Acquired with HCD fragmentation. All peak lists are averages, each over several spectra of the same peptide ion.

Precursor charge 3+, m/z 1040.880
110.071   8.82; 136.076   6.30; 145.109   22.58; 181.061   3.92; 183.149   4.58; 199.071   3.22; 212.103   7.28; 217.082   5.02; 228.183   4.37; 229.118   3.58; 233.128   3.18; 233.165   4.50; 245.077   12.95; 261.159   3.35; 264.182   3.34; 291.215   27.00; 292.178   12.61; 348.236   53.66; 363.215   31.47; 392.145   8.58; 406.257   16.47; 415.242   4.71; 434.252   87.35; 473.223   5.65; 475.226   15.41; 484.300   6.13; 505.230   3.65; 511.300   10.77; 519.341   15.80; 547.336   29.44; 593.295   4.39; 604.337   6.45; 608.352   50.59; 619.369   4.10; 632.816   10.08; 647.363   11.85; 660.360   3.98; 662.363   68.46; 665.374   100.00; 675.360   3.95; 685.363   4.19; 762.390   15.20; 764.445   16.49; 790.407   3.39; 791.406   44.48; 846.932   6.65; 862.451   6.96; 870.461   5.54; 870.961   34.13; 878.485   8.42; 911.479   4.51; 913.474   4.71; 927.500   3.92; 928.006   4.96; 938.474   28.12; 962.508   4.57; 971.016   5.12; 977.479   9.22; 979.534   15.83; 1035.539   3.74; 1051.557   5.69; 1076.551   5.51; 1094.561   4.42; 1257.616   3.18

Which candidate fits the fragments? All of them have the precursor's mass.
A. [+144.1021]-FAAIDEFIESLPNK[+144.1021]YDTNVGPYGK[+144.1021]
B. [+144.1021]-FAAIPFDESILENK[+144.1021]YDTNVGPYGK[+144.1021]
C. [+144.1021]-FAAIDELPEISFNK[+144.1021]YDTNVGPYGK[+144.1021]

Best fit: A
Series b and y, matched ions: 22 for A, 15 for B and 16 for C.

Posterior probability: 99%
Peak identities:
| m/z | ion |
|---|---|
| 136.076 | immonium Y |
| 145.109 | cleaved tag |
| 199.071 | internal ES-H2O |
| 212.103 | internal PN |
| 217.082 | internal ES |
| 229.118 | internal ID |
| 233.165 | internal FI-CO |
| 245.077 | internal DE |
| 261.159 | internal FI |
| 264.182 | a(1) |
| 291.215 | y(1) |
| 292.178 | b(1) |
| 348.236 | y(2) |
| 363.215 | b(2) |
| 392.145 | internal DEF |
| 406.257 | a(3) |
| 434.252 | b(3) |
| 484.300 | internal PNK[+144.1021] |
| 505.230 | internal IDEF |
| 511.300 | y(3) |
| 519.341 | a(4) |
| 547.336 | b(4) |
| 608.352 | y(4) |
| 647.363 | internal PNK[+144.1021]Y |
| 662.363 | b(5) |
| 665.374 | y(5) |
| 762.390 | internal PNK[+144.1021]YD |
| 764.445 | y(6) |
| 791.406 | b(6) |
| 862.451 | y(13)-NH3 2+ |
| 870.961 | y(13) 2+ |
| 878.485 | y(7) |
| 927.500 | y(14) 2+ |
| 928.006 | y(14) 2+ M+1 |
| 938.474 | b(7) |
| 962.508 | y(8)-NH3 |
| 971.016 | y(15) 2+ |
| 979.534 | y(8) |
| 1035.539 | y(16) 2+ |
| 1051.557 | b(8) |
| 1076.551 | y(9)-H2O |
| 1094.561 | y(9) |
| 1257.616 | y(10) |